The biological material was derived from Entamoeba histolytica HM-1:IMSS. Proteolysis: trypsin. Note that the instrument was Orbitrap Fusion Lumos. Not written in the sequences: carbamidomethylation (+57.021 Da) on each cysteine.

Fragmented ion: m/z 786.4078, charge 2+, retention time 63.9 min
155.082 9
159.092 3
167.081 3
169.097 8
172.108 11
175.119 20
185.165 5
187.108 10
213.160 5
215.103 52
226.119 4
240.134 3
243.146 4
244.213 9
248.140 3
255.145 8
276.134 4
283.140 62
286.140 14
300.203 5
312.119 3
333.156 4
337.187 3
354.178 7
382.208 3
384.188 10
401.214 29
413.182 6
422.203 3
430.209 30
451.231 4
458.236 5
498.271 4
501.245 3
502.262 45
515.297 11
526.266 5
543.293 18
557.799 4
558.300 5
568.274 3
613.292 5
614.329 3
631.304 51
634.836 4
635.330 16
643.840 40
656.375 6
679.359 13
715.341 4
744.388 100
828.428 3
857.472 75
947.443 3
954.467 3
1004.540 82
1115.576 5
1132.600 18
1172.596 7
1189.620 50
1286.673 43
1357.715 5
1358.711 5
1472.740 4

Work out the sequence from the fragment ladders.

Precursor record: m/z 786.4078 | charge 2+ | neutral mass 1570.801 Da.

y-ion series, C-terminus onward, starting at 19.018 (water plus a proton):
y1 175.119: +156.101 = R
y3 401.214: +226.095 = perhaps E + P (order unknown)
y4 502.262: +101.048 = T
y5 631.304: +129.042 = E
y6 744.388: +113.084 = L/I
y7 857.472: +113.084 = L/I
y8 1004.540: +147.068 = F
y9 1132.600: +128.060 = Q
y10 1189.620: +57.020 = G
y11 1286.673: +97.053 = P
y12 1357.715: +71.042 = A
y13 1472.740: +115.025 = D
Whole peptide (MH+) minus the last y ion: 99.07 = V

Starting from a proton (1.007), the b series reads from the N-terminus:
b2 215.103: +214.096 = perhaps D + V (order unknown)
b3 286.140: +71.037 = A
b 568.274: +282.134 = a gap of unknown composition
b 715.341: +147.067 = F
b 828.428: +113.087 = L/I

From these steps alone: VDAPGQFLLET[226.095 Da]R. Each L may be isoleucine.

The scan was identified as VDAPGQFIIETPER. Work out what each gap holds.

- PE: calculated 226.095, observed 226.095
Calculated mass 1570.799 Da; observed 1570.801 Da.

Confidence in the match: 99%
Fragment ions: y6 at 744.388, y8 at 1004.540, y7 at 857.472, int PGQ at 283.140, b2 at 215.103, y5 at 631.304, y10 at 1189.620, y4 at 502.262, y11 at 1286.673, y11^2 at 643.840, int PGQF at 430.209, y3 at 401.214, y1 at 175.119, y9 at 1132.600, int PGQFI at 543.293, y11-NH3^2 at 635.330, b3 at 286.140, y12^2 at 679.359, a2 at 187.108, y3-NH3 at 384.188, int PG at 155.082, int AP at 169.097, y10-NH3 at 1172.596, int APGQ at 354.178, int PGQFII at 656.375, y5-H2O at 613.292, y9-NH3 at 1115.576, y9-H2O^2 13C at 558.300, y12 13C at 1358.711, y12 at 1357.715, int GQF at 333.156, int APG at 226.119, y13 at 1472.740, y9-H2O^2 at 557.799, y11-H2O^2 at 634.836, int QF at 276.134, b7 at 715.341, b5-H2O at 422.203, b6 at 568.274, int QF-CO at 248.140, b8 at 828.428